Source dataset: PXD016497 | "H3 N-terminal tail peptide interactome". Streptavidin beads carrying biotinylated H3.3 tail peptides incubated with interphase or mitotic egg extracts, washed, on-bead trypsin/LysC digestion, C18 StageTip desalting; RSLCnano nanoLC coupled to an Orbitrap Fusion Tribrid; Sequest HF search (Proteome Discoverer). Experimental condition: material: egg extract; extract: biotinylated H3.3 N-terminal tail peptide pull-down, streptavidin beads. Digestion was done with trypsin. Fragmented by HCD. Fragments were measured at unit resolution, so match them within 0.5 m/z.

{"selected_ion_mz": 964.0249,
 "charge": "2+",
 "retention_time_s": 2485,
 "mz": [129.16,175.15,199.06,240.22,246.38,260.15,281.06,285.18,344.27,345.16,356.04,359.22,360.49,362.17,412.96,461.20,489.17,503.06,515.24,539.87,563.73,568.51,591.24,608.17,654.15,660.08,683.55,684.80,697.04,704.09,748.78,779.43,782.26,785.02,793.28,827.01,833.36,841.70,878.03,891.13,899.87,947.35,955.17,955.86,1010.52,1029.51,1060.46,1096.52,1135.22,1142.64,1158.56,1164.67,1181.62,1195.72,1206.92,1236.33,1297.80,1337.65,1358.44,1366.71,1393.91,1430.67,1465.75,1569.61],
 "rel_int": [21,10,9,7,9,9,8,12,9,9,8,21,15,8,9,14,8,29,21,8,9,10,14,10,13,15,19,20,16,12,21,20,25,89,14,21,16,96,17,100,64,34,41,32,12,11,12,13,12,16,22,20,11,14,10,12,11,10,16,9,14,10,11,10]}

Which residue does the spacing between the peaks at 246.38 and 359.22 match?
The peaks are 112.84 apart, matching leucine or isoleucine (L/I) with residue mass 113.08.

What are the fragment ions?
y2+ +VK 246.38
y3+ +L 359.22
y9+ 1010.52
y13+ 1465.75
y16++ +FGE 899.87
b5+ 591.24
b10+ 1158.56
b12+ +HA 1366.71
b14++ +SD 785.02
b15++ +L 841.70
y1-H2O+ 129.16
b16++ or y16-H2O++ 891.13
precursor-H2O++ 955.17
precursor-NH3++ 955.86

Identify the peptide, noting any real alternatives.
KFGEEIGRLQHASDLVK, probability 0.99